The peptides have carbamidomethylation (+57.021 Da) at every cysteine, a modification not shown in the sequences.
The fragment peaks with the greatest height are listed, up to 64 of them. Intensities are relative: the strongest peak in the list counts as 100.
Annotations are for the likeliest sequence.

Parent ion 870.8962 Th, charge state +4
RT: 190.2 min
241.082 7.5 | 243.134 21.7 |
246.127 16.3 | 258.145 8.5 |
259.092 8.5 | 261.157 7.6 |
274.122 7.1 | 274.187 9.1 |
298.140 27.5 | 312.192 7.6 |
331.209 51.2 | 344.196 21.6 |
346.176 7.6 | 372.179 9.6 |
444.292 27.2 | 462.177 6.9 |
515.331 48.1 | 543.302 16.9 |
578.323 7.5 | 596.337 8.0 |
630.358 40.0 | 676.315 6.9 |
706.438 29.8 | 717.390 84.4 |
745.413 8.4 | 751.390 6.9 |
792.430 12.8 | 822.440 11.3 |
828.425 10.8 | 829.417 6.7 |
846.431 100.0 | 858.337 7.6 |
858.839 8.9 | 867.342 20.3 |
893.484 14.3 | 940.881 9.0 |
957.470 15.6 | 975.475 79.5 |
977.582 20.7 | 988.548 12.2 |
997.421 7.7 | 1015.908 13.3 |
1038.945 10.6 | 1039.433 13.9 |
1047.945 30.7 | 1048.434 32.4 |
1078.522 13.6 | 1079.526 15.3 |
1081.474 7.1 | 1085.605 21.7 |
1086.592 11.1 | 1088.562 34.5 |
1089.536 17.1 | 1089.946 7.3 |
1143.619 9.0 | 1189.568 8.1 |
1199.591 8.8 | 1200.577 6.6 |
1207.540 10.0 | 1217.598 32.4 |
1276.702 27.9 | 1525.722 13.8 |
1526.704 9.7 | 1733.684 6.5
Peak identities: y2 +VR = 274.19, y3 +G = 331.21, y4 +L = 444.29, y5 +A = 515.33, y6 +D = 630.36, y7 +S = 717.39, y8 +E = 846.43, y9 +E = 975.48, y10 +L = 1088.56, y11 +E = 1217.60, b6 = 676.32, b18^2 = 1048.43, y8-H2O = 828.43, y9-H2O = 957.47, y11-H2O = 1199.59, y11-NH3 = 1200.58, b3-H2O = 344.20, b18-H2O^2 = 1039.43, int EE-H2O = 241.08, int EL = 243.13, int EE = 259.09, int PAE = 298.14, int TFP = 346.18, int ELE = 372.18
Top hit: ITFPGCFTN(deam)TCCSHPLSNPAELEESDALGVR, speculative; alternatively ITFPGCFTNTCCSHPLSNPAELEESDALGVR as its M+1 isotope, speculative; alternatively ITFPGCFTNTCCSHPLSN(deam)PAELEESDALGVR, speculative
Protein's organism: Homo sapiens

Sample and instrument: The sample is from Homo sapiens. Experimental condition: material: cell line; strain: COV318. The peptides result from digestion with trypsin. Note that fragmentation was by HCD.